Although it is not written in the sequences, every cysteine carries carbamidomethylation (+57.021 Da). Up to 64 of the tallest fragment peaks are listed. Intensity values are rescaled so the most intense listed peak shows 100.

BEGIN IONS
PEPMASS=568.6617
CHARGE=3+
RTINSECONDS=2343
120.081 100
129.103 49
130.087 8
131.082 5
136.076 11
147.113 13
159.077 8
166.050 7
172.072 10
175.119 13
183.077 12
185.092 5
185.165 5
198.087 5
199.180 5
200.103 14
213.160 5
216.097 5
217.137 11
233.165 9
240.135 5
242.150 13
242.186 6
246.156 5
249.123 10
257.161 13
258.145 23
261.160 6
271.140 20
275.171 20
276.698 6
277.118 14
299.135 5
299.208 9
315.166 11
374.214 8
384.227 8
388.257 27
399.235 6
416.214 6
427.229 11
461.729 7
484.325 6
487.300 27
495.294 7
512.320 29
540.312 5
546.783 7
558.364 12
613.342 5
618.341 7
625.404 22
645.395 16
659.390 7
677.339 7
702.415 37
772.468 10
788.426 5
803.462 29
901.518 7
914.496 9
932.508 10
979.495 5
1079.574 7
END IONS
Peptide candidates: {"IKGNVLFETGSAVIQK": "99%"}
Modified residues: none | Error: +0.9 ppm | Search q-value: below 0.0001 | From protein: OmpA domain protein (MXAN_2090, Q1DAK4) | Location: 495-510 | Species: Myxococcus xanthus | Order not shown by the fragments: I1-K2, N4-V5, A12-V13
What each peak is:
147.113,y1+
275.171,y2+
388.257,y3+
558.364,y5+
645.395,y6+
702.415,y7+
803.462,y8+
932.508,y9+
1079.574,y10+
242.186,b2+
299.208,b3+
512.320,b5+
625.404,b6+
772.468,b7+
901.518,b8+
129.103,y1-H2O+
130.087,y1-NH3+
257.161,y2-H2O+
258.145,y2-NH3+
914.496,y9-H2O+
495.294,b5-NH3+
484.325,a5+
131.082,internal-TG-CO
159.077,internal-TG
172.072,internal-GN
185.165,internal-VL-CO
198.087,internal-GSA-H2O
213.160,internal-VL
216.097,internal-GSA
233.165,internal-LF-CO
242.150,internal-IQ
249.123,internal-FE-CO
261.160,internal-LF
271.140,internal-GNV
277.118,internal-FE
315.166,internal-GSAV
384.227,internal-GNVL
399.235,internal-KGNV
120.081,immonium F

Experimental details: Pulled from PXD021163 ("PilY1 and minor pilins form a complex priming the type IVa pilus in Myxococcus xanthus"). Taxon: Myxococcus xanthus DK 1622. Sample details: strain: DK1622 derivative. Enzyme used for proteolysis: trypsin. MS used: Q Exactive.